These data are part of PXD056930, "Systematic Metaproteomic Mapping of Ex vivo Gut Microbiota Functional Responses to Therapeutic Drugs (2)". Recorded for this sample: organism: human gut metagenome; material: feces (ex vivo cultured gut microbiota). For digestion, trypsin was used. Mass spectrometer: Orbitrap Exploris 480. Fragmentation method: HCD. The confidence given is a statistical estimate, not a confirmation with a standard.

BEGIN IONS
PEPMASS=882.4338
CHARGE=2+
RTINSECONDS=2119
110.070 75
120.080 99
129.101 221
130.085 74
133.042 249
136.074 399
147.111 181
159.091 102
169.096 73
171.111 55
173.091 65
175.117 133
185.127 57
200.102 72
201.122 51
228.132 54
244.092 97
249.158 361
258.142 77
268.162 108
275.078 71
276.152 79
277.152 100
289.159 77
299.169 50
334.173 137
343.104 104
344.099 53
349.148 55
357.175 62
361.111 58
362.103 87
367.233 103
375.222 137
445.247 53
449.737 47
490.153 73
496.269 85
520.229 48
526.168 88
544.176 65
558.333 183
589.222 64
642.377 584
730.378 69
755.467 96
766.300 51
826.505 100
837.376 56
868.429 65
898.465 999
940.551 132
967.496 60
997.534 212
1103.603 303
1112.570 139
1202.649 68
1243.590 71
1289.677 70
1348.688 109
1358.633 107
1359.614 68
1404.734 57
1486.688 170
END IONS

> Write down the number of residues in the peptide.
Number of residues: 16.

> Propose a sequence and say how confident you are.
1. EAC[Carbamidomethyl]NSVYNALPAVVEK, 99%

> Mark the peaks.
147.111: y1, 276.152: y2, 375.222: y3, 642.377: y6, 755.467: y7, 826.505: y8, 940.551: y9, 1103.603: y10, 1202.649: y11, 1289.677: y12, 361.111: b3, 129.101: y1-H2O, 130.085: y1-NH3, 258.142: y2-H2O, 343.104: b3-H2O, 544.176: b5-H2O, 173.091: a2, 268.162: internal PAV, 299.169: internal NAL, 349.148: internal YNA, 367.233: internal PAVV, 133.042: imm C(cam), 136.074: imm Y
Likely also present: YIGADMDVPAGDIGVGGR [z=2] - 175.117: y1, 277.152: b2, 289.159: y3, 334.173: b3, 445.247: y5, 558.333: y6, 730.378: y8, 766.300: b7, 898.465: y10, 997.534: y11, 1358.633: y14, 1486.688: y16